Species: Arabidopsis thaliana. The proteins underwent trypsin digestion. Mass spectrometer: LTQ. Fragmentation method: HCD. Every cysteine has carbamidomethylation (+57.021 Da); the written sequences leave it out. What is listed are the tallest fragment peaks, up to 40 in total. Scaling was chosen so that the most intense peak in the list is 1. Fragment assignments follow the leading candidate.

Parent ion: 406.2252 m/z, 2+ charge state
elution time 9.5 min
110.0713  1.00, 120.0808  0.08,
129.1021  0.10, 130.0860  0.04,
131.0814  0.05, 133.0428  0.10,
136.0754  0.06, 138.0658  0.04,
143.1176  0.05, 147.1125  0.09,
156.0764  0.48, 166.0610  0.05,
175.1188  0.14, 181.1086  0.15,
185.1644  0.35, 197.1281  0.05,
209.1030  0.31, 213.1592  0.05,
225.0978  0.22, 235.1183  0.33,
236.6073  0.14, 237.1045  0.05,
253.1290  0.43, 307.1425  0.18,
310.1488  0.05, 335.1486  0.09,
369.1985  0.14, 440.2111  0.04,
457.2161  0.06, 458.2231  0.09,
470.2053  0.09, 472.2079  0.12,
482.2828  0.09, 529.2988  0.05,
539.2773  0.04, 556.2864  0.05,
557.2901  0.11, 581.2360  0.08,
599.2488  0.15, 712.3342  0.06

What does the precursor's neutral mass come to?
The neutral mass is 810.436 Da, from (m/z − 1.00728) × 2.

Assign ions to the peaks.
175.1188 = y1; 369.1985 = y3; 482.2828 = y4; 110.0713 = imm H

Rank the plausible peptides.
1. ESLLGHR, highly likely

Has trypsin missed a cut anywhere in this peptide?
Zero missed sites.

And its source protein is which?
TSK-associating protein 1 (TSA1, F4ICX9), residues 548 to 554 (other genes whose proteins hold it: 4).

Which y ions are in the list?
y1, y3 and y4.

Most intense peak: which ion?
The signal at m/z 110.0713 corresponds to imm H, namely the immonium ion of histidine.